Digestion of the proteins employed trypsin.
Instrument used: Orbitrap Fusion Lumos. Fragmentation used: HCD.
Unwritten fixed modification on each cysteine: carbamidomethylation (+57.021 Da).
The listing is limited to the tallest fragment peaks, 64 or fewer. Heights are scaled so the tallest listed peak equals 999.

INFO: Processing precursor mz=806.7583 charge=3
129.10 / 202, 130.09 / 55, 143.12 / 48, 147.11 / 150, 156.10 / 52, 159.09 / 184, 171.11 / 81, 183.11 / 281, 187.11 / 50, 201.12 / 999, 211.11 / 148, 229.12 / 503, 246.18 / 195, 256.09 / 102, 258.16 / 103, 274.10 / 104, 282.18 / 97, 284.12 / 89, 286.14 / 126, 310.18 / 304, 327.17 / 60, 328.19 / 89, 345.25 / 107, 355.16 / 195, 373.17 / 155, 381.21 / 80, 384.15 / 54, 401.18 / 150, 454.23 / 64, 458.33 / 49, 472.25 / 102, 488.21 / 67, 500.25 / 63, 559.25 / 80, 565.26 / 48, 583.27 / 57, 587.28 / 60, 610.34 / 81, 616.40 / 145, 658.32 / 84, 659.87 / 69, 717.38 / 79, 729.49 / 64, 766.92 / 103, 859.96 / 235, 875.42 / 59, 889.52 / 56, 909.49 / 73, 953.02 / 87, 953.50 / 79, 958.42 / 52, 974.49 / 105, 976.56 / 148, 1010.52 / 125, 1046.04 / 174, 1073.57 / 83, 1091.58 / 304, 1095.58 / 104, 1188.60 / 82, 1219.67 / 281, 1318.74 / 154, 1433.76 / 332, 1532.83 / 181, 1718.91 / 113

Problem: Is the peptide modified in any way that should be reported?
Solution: No, nothing to report.

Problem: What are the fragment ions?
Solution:
y1 147.11
y2 246.18
y3 345.25
y4 458.33
y6 616.40
y7 729.49
y10 1091.58
y11 1219.67
y11²⁺ 610.34
y12 1318.74
y12²⁺ 659.87
y13 1433.76
y13²⁺ 717.38
y14 1532.83
y14²⁺ 766.92
y15 1718.91
y15²⁺ 859.96
y16²⁺ 909.49
y17²⁺ 953.02
y18²⁺ 1010.52
y19²⁺ 1046.04
y20²⁺ 1095.58
b2 229.12
b3 328.19
y1-H2O 129.10
y1-NH3 130.09
y10-H2O 1073.57
b2-H2O 211.11
b3-H2O 310.18
b4-H2O 381.21
b6-H2O 583.27
a2 201.12
internal-VA-CO 143.12
internal-VA 171.11
internal-SV 187.11
internal-ADS-H2O 256.09
internal-ADS 274.10
internal-WVD 401.18
internal-DSVW 488.21
internal-VWVD 500.25
imm W 159.09

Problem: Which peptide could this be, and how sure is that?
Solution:
  EVVADSVWVDVKDSCIGTLVVK (prob. 0.99)

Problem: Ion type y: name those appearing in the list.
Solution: y1, y2, y3, y4, y6, y7, y10, y11, y12, y13, y14, y15, y16, y17, y18, y19 and y20.

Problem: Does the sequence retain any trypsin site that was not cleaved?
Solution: Yes; the enzyme missed 1, after K12.